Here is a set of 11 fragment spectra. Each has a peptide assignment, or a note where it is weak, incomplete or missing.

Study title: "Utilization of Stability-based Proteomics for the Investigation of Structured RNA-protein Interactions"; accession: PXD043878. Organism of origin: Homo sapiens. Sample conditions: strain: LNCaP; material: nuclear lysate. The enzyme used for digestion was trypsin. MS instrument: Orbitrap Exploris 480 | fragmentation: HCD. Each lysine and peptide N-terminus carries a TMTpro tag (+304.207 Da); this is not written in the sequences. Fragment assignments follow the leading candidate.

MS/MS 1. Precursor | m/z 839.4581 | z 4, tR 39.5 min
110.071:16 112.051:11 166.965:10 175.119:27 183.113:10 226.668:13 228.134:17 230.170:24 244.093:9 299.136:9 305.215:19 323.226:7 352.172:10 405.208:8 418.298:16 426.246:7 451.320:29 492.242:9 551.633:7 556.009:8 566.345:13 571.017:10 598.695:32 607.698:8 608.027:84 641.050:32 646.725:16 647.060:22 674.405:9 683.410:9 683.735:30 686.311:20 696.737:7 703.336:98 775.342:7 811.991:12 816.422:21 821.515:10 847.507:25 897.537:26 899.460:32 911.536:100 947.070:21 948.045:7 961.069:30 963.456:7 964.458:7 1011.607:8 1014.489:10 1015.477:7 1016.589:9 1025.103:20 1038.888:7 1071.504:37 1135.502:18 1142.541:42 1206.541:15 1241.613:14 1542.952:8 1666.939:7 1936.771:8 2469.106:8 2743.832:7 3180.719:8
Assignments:
- 175.119: y1
- 228.134: int(QV)
- 244.093: int(AGD)
- 299.136: int(PNS)
- 305.215: tag ion
- 352.172: y6^2+
- 405.208: y3
- 418.298: b1
- 492.242: y4
- 608.027: b11^3+
- 641.050: b12^3+
- 683.735: b13^3+
- 686.311: y6-NH3
- 703.336: y6
- 811.991: b9^2+
- 816.422: y7
- 847.507: b10^2+
- 899.460: y8-CH4SO
- 911.536: b11^2+
- 961.069: b12^2+
- 963.456: y8
- 964.458: y8 13C
- 1014.489: y9-CH4SO
- 1016.589: b13-NH3^2+
- 1025.103: b13^2+
- 1071.504: y10-CH4SO
- 1135.502: y10
- 1142.541: y11-CH4SO
- 1206.541: y11
- 1241.613: y12-CH4SO
Best candidate: IKEIRESTGAQVQVAGDM[+15.9949]LPNSTER as its M+1 isotope [confident]
Bond coverage: 14 of 24

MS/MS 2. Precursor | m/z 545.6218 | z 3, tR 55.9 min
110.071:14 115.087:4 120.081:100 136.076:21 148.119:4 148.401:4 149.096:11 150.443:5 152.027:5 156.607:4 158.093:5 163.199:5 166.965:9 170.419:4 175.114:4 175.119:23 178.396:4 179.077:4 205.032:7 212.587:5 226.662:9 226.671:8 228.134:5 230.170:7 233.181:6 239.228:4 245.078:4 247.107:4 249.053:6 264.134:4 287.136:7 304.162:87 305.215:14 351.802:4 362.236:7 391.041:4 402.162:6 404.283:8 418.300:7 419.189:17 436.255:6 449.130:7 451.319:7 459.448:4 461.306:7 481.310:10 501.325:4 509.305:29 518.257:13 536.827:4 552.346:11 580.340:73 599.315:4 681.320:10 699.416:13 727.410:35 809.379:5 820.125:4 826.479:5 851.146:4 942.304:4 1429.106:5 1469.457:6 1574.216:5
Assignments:
- 120.081: imm. F
- 136.076: imm. Y
- 158.093: y1-NH3
- 175.119: y1
- 228.134: int(VQ)
- 245.078: int(N[+0.9840]E)
- 287.136: y2-NH3
- 304.162: y2
- 305.215: tag ion
- 362.236: b1
- 402.162: y3-NH3
- 419.189: y3
- 481.310: a2
- 509.305: b2
- 518.257: y4
- 552.346: a3
- 580.340: b3
- 681.320: y5
- 699.416: a4
- 727.410: b4
- 809.379: y6
- 826.479: b5
Best candidate: GFAFVQYVN[+0.9840]ER [confident]
Bond coverage: 10 of 10 | Source protein: Heterogeneous nuclear ribonucleoproteins C1/C2 (HNRNPC, P07910)

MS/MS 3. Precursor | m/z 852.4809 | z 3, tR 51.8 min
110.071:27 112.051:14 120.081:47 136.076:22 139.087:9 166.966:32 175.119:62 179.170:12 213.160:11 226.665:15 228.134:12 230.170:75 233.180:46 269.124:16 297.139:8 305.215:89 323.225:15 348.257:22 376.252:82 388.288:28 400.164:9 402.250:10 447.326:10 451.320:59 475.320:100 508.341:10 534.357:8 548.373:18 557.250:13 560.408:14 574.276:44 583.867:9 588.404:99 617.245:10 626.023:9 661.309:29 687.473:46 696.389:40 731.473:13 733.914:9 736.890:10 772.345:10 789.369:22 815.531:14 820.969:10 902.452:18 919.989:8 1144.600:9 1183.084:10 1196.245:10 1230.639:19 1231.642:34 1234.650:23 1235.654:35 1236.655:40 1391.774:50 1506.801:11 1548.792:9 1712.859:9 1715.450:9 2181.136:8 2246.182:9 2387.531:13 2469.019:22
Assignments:
- 120.081: imm. F
- 175.119: y1
- 213.160: int(VL)
- 228.134: int(VQ)
- 269.124: int(PGN)
- 305.215: tag ion
- 348.257: a1
- 376.252: b1
- 400.164: int(PGNM)
- 447.326: a2
- 475.320: b2
- 557.250: y5-NH3
- 560.408: a3
- 574.276: y5
- 588.404: b3
- 661.309: y6
- 687.473: b4
- 696.389: y10^2+
- 731.473: int(GKLQ)
- 772.345: y7-NH3
- 789.369: y7
- 815.531: b5
- 902.452: y8
- 1391.774: y10
- 1506.801: y11
Best candidate: AVLVQFSN[+0.9840]GKLQSPGNMR [probable]
Bond coverage: 12 of 17 | Source protein: DNA-directed RNA polymerase I subunit RPA49 (POLR1E, Q9GZS1)

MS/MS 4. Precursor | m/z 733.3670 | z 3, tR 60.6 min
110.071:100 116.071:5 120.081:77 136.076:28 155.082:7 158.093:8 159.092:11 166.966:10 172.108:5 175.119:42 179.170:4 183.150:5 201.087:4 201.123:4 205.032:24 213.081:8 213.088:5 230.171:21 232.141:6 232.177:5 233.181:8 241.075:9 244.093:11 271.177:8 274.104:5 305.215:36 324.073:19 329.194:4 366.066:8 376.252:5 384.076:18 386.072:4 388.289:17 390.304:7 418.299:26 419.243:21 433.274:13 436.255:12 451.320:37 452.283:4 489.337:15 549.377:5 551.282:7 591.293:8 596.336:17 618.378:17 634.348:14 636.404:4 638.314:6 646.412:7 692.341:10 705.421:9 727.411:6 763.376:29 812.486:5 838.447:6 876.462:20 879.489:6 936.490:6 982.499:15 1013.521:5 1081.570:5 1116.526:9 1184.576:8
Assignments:
- 110.071: imm. H
- 120.081: imm. F
- 158.093: y1-NH3
- 175.119: y1
- 201.087: int(AE)
- 213.081: int(CH-CO)
- 241.075: int(CH)
- 244.093: int(EN)
- 271.177: y2-NH3
- 274.104: int(TGD)
- 305.215: tag ion
- 390.304: a1
- 418.299: b1
- 419.243: y3
- 489.337: b2
- 591.293: y5
- 618.378: b3
- 692.341: y6
- 763.376: y7
- 876.462: y8
- 879.489: b5
- 982.499: b6
- 1013.521: y9
- 1081.570: b7
- 1116.526: y10
- 1184.576: b8
Best candidate: LAENFCVCHLATGDMLR as its M+1 isotope [confident]
Bond coverage: 13 of 16 | Source protein: Adenylate kinase 2, mitochondrial (AK2, P54819)

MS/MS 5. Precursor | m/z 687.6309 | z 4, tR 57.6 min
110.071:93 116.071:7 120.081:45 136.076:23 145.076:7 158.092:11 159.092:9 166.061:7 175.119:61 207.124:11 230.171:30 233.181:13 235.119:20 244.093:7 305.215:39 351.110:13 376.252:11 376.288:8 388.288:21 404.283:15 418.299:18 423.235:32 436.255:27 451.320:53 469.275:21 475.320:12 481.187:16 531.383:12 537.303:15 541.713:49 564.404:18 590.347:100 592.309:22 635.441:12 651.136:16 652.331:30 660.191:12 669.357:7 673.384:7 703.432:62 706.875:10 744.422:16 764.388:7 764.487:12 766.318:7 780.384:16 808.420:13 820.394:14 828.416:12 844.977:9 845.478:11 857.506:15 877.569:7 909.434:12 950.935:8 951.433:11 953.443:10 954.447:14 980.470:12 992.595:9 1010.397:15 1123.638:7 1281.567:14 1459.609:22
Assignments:
- 110.071: imm. H
- 136.076: imm. Y
- 158.092: y1-NH3
- 175.119: y1
- 305.215: tag ion
- 376.288: a1
- 404.283: b1
- 475.320: b2
- 590.347: b3
- 673.384: b4-CH4SO
- 744.422: b5-CH4SO
- 808.420: b5
- 844.977: y11^2+
- 845.478: y11^2+ 13C
- 857.506: b6-CH4SO
Best candidate: VADM[+15.9949]ALHYANKYNIMLVR as its M+1 isotope [likely]

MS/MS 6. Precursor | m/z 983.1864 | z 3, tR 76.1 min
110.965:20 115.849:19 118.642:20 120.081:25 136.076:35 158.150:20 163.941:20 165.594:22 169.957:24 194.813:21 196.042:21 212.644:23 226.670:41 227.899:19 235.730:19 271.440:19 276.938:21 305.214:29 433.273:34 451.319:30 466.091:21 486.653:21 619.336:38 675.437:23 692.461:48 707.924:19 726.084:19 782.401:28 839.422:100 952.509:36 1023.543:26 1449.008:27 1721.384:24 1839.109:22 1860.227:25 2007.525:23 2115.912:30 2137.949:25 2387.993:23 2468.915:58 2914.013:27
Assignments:
- 136.076: imm. Y
- 305.214: tag ion
- 433.273: b1
- 619.336: b3
- 675.437: y3-NH3
- 692.461: y3
- 782.401: b4
- 839.422: b5
- 952.509: b6
- 1023.543: b7
Best candidate: QGEYGLASICN[+0.9840]GGGGASAMLIQKL [probable]; QGEYGLASICNGGGGASAMLIQKL as its M+1 isotope [unlikely]
Either deamidation, or the instrument picked a heavier isotope.
Bond coverage: 7 of 23 | Source protein: Acetyl-CoA acetyltransferase, mitochondrial (ACAT1, P24752)

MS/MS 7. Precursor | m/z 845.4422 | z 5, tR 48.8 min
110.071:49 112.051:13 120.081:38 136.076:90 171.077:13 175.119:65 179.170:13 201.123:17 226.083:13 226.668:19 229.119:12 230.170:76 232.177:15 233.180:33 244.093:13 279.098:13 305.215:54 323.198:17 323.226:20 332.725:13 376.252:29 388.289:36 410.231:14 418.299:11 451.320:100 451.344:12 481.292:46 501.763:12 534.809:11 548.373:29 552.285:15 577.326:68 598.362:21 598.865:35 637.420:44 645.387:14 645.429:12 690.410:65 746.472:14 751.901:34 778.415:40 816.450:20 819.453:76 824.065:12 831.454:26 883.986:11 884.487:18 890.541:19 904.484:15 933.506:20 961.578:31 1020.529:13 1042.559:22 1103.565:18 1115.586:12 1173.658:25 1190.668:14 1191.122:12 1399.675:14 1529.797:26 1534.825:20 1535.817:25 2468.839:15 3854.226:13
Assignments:
- 136.076: imm. Y
- 175.119: y1
- 305.215: tag ion
- 332.725: y3^2+
- 376.252: b1
- 481.292: y6^2+
- 577.326: b3
- 645.387: int(PKD)
- 690.410: b4
- 751.901: y11^2+
- 778.415: y16^3+
- 819.453: b5
- 831.454: int(PKDAD)
- 890.541: y5
- 933.506: b6
- 961.578: y6
- 1020.529: b7
- 1103.565: b8-H2O
- 1173.658: y8
- 1399.675: b10
Best candidate: ASNLENSTYDLYTIPKDADSQNPDAPEGKR as its M+1 isotope [probable]
Bond coverage: 14 of 29 | Source protein: Coatomer subunit alpha (COPA, P53621)

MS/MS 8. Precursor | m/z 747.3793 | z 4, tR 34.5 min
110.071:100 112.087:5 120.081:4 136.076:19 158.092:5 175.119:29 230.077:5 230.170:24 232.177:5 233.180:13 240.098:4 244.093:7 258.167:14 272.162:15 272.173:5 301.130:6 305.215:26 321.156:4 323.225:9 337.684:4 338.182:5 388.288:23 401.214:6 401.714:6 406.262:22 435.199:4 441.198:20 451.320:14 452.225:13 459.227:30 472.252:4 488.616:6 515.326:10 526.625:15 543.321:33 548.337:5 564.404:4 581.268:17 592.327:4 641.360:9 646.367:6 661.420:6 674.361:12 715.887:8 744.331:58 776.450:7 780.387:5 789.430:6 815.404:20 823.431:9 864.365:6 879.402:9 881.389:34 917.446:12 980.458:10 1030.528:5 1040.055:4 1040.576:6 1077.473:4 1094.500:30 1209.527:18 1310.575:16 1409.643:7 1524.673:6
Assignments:
- 110.071: imm. H
- 112.087: imm. R-NH3
- 136.076: imm. Y
- 158.092: y1-NH3
- 175.119: y1
- 230.077: int(N[+0.9840]N)
- 244.093: int(QD)
- 272.162: b2^2+
- 301.130: int(HY)
- 305.215: tag ion
- 321.156: y2-NH3
- 337.684: b3^2+
- 338.182: y2
- 401.714: b4^2+
- 406.262: b1
- 435.199: y3-NH3
- 441.198: y6^2+
- 452.225: y3
- 459.227: b5^2+
- 515.326: a2
- 526.625: b8^3+
- 543.321: b2
- 548.337: int(KD)
- 581.268: y4
- 646.367: a3
- 661.420: int(DLK)
- 674.361: b3
- 744.331: y5
- 776.450: int(DLKD)
- 789.430: b8^2+
- 815.404: y17^3+
- 864.365: y6-NH3
- 881.389: y6
- 917.446: b5
- 980.458: y7
- 1030.528: b6
- 1077.473: y8-NH3
- 1094.500: y8
- 1209.527: y9
- 1310.575: y10
- 1409.643: y11
- 1524.673: y12
Best candidate: THMQDLKDVTN[+0.9840]NVHYENYR [confident]
Bond coverage: 18 of 18 | Source protein: Septin-7 (SEPTIN7, Q16181)

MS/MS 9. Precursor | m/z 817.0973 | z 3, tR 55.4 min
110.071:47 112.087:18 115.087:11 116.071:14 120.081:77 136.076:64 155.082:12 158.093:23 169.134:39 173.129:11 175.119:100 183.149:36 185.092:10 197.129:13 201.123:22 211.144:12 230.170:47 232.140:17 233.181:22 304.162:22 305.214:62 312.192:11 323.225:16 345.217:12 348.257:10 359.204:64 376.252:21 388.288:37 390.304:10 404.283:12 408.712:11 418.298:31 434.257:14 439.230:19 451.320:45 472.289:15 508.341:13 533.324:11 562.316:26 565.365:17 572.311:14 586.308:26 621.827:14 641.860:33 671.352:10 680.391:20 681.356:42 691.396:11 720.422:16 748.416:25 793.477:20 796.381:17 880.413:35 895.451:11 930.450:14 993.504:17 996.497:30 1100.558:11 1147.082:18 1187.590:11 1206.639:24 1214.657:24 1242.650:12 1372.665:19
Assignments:
- 112.087: imm. R-NH3
- 136.076: imm. Y
- 158.093: y1-NH3
- 175.119: y1
- 305.214: tag ion
- 312.192: int(PIT)
- 345.217: b3^2+
- 390.304: a1
- 418.298: b1
- 439.230: y3
- 586.308: b7^2+
- 621.827: b8^2+
- 681.356: y5
- 796.381: y6
- 895.451: y7
- 996.497: y8
- 1206.639: y10
- 1214.657: a8
- 1242.650: b8
Best candidate: LRDMTYSAPITVDIEYTR as its M+1 isotope [confident]
Bond coverage: 10 of 17 | Source protein: DNA-directed RNA polymerase III subunit RPC2 (POLR3B, Q9NW08)

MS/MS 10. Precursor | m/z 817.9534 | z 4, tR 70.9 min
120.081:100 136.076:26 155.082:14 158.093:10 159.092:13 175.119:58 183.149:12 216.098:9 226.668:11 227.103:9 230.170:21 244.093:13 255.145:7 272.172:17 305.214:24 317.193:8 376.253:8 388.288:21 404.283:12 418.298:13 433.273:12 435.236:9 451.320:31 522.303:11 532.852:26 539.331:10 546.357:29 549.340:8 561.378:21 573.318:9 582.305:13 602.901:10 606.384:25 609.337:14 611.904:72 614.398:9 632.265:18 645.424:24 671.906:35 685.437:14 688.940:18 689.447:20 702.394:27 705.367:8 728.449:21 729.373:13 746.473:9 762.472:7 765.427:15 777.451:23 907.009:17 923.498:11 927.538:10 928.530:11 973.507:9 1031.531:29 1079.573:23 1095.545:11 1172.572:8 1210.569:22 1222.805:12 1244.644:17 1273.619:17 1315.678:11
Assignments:
- 120.081: imm. F
- 158.093: y1-NH3
- 175.119: y1
- 216.098: int(SGA)
- 244.093: int(GAD)
- 305.214: tag ion
- 317.193: y3
- 561.378: b5^2+
- 602.901: b6-H2O^2+
- 611.904: b6^2+
- 614.398: y6
- 685.437: y7
- 688.940: b8^2+
- 689.447: b8^2+ 13C
- 762.472: b9^2+
- 927.538: b13^2+
- 928.530: y9
- 1031.531: y10
- 1222.805: b6
- 1244.644: y12
- 1315.678: y13
Best candidate: KLASLTPGFSGADVANVCNEAALIAAR as its M+1 isotope [confident]
Bond coverage: 13 of 26 | Source protein: Mitochondrial inner membrane m-AAA protease component AFG3L2 (AFG3L2, Q9Y4W6)

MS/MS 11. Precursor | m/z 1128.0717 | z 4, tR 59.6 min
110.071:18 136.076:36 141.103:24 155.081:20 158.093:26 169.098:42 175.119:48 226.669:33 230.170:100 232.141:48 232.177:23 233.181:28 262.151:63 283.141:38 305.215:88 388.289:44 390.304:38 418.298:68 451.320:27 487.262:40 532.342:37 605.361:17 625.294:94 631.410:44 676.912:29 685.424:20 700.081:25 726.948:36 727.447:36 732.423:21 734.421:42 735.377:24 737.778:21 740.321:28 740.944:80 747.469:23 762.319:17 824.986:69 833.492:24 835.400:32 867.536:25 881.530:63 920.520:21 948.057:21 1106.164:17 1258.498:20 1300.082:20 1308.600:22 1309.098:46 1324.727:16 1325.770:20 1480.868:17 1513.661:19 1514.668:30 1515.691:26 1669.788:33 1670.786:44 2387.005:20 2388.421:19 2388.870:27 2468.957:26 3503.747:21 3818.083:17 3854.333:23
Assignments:
- 136.076: imm. Y
- 141.103: int(PA-CO)
- 155.081: int(PG)
- 158.093: y1-NH3
- 169.098: int(PA)
- 175.119: y1
- 262.151: y2
- 283.141: int(PGQ)
- 305.215: tag ion
- 390.304: a1
- 418.298: b1
- 532.342: b2
- 625.294: y5
- 631.410: b3
- 676.912: b7^2+
- 732.423: b8-NH3^2+
- 734.421: b4
- 740.321: y6
- 740.944: b8^2+
- 747.469: int(VSKQ)
- 824.986: b10^2+
- 833.492: b5
- 835.400: y12^2+
- 881.530: b11^2+
- 920.520: b6
- 1300.082: y21-NH3^2+
- 1308.600: y21^2+
- 1309.098: y21^2+ 13C
- 1480.868: b8
- 1669.788: y12
- 1670.786: y12 13C
Best candidate: LNVCVSKQPAIMPGQSYGLEDGSCSYKDFSESR as its M+1 isotope [probable]
Bond coverage: 16 of 32 | Source protein: Heterogeneous nuclear ribonucleoprotein L (HNRNPL, P14866)